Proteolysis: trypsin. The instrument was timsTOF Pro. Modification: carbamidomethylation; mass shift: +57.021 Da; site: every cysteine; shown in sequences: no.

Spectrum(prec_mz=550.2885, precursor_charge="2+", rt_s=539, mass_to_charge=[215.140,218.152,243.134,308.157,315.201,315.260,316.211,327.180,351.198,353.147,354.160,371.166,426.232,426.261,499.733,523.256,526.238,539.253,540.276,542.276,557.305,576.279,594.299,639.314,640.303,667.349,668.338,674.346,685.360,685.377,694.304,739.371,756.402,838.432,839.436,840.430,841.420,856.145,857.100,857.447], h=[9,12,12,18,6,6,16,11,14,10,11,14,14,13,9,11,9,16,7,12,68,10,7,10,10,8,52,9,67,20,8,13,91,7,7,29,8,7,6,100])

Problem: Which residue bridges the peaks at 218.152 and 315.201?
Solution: The distance between the peaks is 97.049, which fits the residue mass of proline (P), 97.053.

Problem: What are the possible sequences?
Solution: EITAQNQPAK
Match confidence: almost certain, 99%

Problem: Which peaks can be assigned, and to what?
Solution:
a_2+	215.140
y_2+	218.152
b_2+	243.134
y_3+	315.201
int(QNQ)	371.166
y_4-NH3+	426.232
y_5-NH3+	540.276
y_5+	557.305
b_6-H2O+	639.314
b_6-NH3+	640.303
y_6-NH3+	668.338
y_6+	685.360
y_7-NH3+	739.371
y_7+	756.402
y_8-H2O+	839.436
y_8-NH3+	840.430
y_8+	857.447

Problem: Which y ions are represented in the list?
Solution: y2, y3, y5, y6, y7 and y8.

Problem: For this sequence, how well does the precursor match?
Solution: The calculated m/z comes out at 550.2907, for an error of -4.1 ppm.

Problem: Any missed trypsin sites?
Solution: None were missed.